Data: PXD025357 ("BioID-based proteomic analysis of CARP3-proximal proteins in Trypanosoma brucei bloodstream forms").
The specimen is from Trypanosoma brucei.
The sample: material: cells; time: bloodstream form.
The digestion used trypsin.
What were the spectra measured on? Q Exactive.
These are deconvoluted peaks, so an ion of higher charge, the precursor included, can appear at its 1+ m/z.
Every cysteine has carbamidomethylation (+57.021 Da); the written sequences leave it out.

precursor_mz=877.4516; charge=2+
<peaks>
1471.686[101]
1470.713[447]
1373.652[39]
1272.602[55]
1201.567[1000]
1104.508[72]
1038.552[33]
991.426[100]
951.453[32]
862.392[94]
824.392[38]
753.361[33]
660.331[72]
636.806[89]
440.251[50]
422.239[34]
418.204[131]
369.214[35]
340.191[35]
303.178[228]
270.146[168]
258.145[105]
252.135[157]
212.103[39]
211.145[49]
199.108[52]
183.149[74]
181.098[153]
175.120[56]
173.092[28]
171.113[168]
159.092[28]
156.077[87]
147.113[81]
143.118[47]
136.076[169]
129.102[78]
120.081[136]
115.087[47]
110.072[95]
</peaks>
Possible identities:
1. VAIPTAPLESDEIN[+0.9840]GAR, probability 0.99
PTMs: deamidation on N14; Elemental formula: C75H124N20O28; Calculated mass: 1752.8894 Da; Error: -0.4 ppm; Bond coverage: 12 of 16; Observed mass: 1752.889 Da
Explained peaks: 143.118 is a2, 171.113 is b2, 173.092 is internal-TA, 175.120 is y1, 181.098 is internal-PT-H2O, 183.149 is internal-IP-CO, 199.108 is internal-PT, 211.145 is internal-IP, 252.135 is internal-PTA-H2O, 270.146 is internal-PTA, 303.178 is y3, 418.204 is y4, 636.806 is y12++, 660.331 is y6, 862.392 is y8, 991.426 is y9, 1104.508 is y10, 1201.567 is y11, 1272.602 is y12, 1373.652 is y13, 1470.713 is y14